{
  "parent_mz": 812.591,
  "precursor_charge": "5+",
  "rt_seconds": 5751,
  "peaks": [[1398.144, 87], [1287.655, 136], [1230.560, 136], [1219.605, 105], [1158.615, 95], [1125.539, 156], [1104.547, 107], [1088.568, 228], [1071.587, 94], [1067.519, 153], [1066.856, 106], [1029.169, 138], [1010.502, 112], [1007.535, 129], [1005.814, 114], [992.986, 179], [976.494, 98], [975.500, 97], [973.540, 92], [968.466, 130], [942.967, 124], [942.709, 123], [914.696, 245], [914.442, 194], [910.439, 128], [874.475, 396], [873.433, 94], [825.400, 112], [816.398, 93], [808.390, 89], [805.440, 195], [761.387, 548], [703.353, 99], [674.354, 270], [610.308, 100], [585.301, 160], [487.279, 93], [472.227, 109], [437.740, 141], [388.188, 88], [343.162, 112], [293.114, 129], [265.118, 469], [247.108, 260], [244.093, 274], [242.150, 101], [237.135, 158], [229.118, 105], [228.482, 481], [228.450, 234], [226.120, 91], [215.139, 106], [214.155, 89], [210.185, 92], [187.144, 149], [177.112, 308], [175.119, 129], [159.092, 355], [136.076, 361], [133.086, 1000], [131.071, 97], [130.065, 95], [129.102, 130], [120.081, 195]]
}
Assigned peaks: {"y7": 761.387, "a2": 265.118, "y8": 874.475, "Y immonium": 136.076, "W immonium": 159.092, "internal EGG": 244.093, "y6": 674.354, "y10": 1088.568, "y8^2": 437.740, "y1": 175.119, "b2": 293.114, "internal LDN": 343.162, "y11": 1219.605, "y11^2": 610.308, "y12^2": 703.353, "y9^2": 487.279, "y9": 973.540, "b3-H2O": 388.188}
Leading candidate: EYLDNVQLGHILEREGGWDSVQDWMDVLSGGEKQR (90%)
Modifications: none
Elemental formula: C176H268N50O59S
Intensity explained: 35%
Cleavages seen: 9 of 34
Precursor neutral mass: 4057.919 Da

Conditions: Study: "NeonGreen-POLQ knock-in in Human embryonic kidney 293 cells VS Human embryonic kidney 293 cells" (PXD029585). Sample: Homo sapiens. Experimental condition: strain: HEK-293T; material: nuclear extract; extract: mNeonGreen-Trap immunoprecipitation. For digestion, trypsin was used. Instrument = Orbitrap Exploris 480; fragmentation = HCD.